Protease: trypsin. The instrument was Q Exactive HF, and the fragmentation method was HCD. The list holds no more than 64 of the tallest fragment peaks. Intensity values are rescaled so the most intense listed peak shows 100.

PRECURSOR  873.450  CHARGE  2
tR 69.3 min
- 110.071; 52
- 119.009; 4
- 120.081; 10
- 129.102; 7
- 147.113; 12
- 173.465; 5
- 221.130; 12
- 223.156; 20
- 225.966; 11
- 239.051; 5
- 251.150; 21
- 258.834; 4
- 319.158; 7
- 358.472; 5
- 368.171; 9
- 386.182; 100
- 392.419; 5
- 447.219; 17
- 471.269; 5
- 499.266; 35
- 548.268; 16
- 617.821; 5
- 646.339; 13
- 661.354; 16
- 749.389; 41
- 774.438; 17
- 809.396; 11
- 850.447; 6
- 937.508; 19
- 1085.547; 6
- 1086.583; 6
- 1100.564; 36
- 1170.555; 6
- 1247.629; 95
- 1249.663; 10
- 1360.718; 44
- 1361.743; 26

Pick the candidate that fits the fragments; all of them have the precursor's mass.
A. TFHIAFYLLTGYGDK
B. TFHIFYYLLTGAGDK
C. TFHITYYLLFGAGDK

Option B.

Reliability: confident
Assignments:
* 386.182 = b3
* 1247.629 = y11
* 110.071 = H immonium
* 1360.718 = y12
* 749.389 = y13^2
* 1100.564 = y10
* 499.266 = b4
* 251.150 = HI internal
* 223.156 = HI-CO internal
* 937.508 = y9
* 774.438 = y8
* 447.219 = y5
* 548.268 = y6
* 661.354 = y7
* 646.339 = b5
* 147.113 = y1
* 221.130 = a2
* 809.396 = b6
* 120.081 = F immonium
* 368.171 = b3-H2O
* 319.158 = y3
* 129.102 = y1-H2O
* 1085.547 = b8
* 471.269 = a4